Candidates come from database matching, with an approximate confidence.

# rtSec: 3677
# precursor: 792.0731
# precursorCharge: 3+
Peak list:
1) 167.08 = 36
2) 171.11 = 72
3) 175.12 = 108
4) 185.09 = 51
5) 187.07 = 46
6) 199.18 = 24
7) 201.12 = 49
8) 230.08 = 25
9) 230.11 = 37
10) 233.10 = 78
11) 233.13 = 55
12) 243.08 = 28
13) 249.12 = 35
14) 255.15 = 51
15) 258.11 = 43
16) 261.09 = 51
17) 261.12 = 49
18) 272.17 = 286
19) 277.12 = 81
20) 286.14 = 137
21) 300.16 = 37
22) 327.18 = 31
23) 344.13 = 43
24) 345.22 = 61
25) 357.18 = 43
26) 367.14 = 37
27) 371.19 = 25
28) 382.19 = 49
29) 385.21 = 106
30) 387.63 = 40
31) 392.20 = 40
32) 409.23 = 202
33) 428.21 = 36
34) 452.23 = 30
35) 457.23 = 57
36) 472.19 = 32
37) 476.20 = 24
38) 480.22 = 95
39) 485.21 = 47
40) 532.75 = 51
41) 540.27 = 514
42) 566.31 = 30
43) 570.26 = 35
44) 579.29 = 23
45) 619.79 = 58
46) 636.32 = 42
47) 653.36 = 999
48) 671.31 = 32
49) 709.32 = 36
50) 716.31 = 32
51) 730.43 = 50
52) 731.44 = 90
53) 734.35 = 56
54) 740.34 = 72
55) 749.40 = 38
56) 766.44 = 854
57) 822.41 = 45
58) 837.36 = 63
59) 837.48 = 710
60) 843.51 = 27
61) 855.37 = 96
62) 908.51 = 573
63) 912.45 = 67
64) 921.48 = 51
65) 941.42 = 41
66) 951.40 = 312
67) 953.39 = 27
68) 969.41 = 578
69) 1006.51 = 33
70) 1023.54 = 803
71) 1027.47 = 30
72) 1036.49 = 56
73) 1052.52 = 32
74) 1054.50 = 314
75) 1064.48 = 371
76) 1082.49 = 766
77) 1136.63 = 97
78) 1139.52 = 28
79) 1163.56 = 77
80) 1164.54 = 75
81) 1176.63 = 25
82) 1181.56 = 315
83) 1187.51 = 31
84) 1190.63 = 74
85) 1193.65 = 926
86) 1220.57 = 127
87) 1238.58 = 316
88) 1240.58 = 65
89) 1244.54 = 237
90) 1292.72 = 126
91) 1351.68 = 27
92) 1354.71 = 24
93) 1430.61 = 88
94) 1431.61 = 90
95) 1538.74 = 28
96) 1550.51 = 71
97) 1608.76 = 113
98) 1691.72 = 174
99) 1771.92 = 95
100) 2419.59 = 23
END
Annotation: 171.11 internal GL, 175.12 y1, 187.07 internal DA, 230.08 internal DN, 230.11 internal TQ, 233.10 a2, 243.08 b2-H2O, 255.15 y2-NH3, 258.11 internal DAA, 261.09 b2, 272.17 y2, 286.14 internal GLD, 300.16 internal LDA, 327.18 y5 2+, 344.13 b3-H2O, 357.18 internal GLDA, 367.14 internal HDN, 371.19 internal LDAA, 382.19 internal LMH, 385.21 internal VGLD, 392.20 y3-NH3, 409.23 y3, 472.19 b4-H2O, 476.20 b8-H2O 2+, 480.22 internal LHDN, 485.21 b8 2+, 532.75 b9-H2O 2+, 540.27 y4, 619.79 b11 2+, 636.32 y5-NH3, 653.36 y5, 740.34 b6, 766.44 y6, 837.36 b7-H2O, 837.48 y7, 855.37 b7, 908.51 y8, 941.42 a8, 951.40 b8-H2O, 969.41 b8, 1006.51 y9-NH3, 1023.54 y9, 1054.50 a9, 1064.48 b9-H2O, 1082.49 b9, 1136.63 y10, 1163.56 b10-H2O, 1164.54 b10-NH3, 1181.56 b10, 1193.65 y11, 1220.57 b11-H2O, 1238.58 b11, 1292.72 y12, 1351.68 b12, 1608.76 b15, 1771.92 y16
Proposed peptides:
  EMTQLHDNIVGLDAAILMHPR (secure, 99%)
Theoretical neutral mass: 2373.1933 Da | Explained intensity: 83% | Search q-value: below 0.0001 | From protein: Glycine--tRNA ligase (glyS, S5ZYR0) | Residues: 55-75
Looks chimeric with: SAFEFTPYWGC[Carbamidomethyl]DLQTEHER (3+, m/z 791.68): 570.26 y4, 671.31 y5, 912.45 y7, 1027.47 y8, 1187.51 y9, 1244.54 y10, 1430.61 y11

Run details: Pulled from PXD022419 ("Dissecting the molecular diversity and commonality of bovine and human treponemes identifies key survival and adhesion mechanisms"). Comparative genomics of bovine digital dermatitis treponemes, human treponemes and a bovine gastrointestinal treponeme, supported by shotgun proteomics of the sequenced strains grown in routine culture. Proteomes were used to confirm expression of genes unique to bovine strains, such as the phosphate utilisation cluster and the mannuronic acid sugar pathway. Conditions of this sample: organism: Treponema phagedenis; material: cell pellet. Protease for the digest: trypsin. Mass spectrometer used: Q Exactive.